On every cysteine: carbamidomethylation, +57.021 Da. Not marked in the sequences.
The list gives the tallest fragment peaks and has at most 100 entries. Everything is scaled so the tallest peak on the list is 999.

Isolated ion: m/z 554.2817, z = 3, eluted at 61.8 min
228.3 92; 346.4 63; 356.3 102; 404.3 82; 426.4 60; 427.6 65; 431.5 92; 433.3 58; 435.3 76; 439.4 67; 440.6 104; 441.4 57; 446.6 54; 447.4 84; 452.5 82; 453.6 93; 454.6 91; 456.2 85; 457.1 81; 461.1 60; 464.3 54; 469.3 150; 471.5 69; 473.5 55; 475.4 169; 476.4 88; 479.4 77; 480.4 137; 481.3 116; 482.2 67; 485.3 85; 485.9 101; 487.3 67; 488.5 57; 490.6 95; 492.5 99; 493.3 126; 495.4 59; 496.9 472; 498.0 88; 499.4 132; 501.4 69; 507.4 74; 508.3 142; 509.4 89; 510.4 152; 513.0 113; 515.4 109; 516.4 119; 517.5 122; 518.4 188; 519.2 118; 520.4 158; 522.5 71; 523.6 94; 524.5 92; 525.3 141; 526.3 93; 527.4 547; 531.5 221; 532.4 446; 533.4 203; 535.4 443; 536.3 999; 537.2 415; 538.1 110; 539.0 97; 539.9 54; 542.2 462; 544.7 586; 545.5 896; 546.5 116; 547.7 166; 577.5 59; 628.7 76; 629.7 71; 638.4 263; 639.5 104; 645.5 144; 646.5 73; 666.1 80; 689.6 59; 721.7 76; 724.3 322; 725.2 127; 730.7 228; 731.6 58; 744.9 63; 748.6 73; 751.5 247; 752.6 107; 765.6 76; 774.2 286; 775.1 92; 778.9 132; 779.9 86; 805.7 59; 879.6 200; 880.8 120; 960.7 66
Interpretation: LSEKHEGSFIQGAEK at M+1, 85%
PTMs: none; Theoretical neutral mass: 1658.8264 Da; Bonds covered: 8 of 14
Peaks accounted for:
y4 404.3
y8++ 440.6
b9++ 508.3
y5-NH3 515.4
y5 532.4
b5-H2O 577.5
y6 645.5
y6 isotope 646.5
y12++ 666.1
b6 724.3
b6 isotope 725.2
y13++ 730.7
y14++ 774.2
y8 879.6
y8 isotope 880.8

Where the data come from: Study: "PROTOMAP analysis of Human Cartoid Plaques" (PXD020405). The sample was obtained from Homo sapiens. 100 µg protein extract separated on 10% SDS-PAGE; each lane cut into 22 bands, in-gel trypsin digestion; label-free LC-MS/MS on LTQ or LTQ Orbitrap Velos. Sample conditions: material: carotid atherosclerotic plaque tissue; clinical group: carotid atherosclerosis; method: SDS-PAGE in-gel tryptic digest, label-free LC-MS/MS; fraction: gel band 9. Peptides were generated by digestion with trypsin. The spectra were recorded with CID fragmentation. MS2 resolution: low (0.5 m/z tolerance).